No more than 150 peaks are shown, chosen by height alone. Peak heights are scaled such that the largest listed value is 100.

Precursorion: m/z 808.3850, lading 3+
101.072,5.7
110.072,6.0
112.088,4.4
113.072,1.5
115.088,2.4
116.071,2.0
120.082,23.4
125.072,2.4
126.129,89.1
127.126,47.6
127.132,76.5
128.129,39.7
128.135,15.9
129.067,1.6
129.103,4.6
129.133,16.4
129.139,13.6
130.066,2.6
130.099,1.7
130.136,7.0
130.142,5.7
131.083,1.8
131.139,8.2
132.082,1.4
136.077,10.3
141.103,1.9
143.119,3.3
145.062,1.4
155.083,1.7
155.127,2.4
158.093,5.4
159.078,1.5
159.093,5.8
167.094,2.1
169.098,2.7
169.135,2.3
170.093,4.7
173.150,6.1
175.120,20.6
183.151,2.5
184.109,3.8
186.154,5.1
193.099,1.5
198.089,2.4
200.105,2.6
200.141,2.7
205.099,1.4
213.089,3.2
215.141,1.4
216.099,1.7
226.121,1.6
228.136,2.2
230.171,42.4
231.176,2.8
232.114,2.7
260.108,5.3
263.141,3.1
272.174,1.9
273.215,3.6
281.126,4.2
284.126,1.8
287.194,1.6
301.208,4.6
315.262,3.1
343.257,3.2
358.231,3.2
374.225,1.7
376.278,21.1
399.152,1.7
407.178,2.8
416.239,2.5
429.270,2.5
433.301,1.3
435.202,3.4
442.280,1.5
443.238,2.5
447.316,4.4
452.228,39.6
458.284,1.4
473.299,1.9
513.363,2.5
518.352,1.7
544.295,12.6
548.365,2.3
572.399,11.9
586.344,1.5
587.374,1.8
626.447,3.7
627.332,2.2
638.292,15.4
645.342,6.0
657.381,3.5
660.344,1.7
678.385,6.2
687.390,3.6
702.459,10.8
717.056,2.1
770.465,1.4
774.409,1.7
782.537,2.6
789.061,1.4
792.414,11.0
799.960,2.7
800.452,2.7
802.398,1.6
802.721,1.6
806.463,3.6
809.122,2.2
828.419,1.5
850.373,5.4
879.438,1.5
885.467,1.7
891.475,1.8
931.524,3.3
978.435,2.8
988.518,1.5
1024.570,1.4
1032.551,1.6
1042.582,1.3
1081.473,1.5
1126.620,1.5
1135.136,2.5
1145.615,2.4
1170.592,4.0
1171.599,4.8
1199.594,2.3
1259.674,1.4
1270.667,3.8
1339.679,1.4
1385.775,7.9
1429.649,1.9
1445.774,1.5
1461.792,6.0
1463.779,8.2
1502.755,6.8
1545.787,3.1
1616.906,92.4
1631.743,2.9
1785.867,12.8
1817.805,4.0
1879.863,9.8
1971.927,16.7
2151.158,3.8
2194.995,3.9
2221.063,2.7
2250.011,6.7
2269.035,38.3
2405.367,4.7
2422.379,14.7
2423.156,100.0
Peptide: no peptide assigned
Measured neutral mass: 2422.133 Da

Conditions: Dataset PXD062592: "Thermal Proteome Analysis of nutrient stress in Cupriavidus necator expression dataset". The origin of the sample is Cupriavidus necator H16. Conditions of this sample: strain: H16; material: cells. Proteins were digested with trypsin. The experiment used Q Exactive as its mass spectrometer. Fragments with a clear isotope pattern were recalculated as singly charged ions.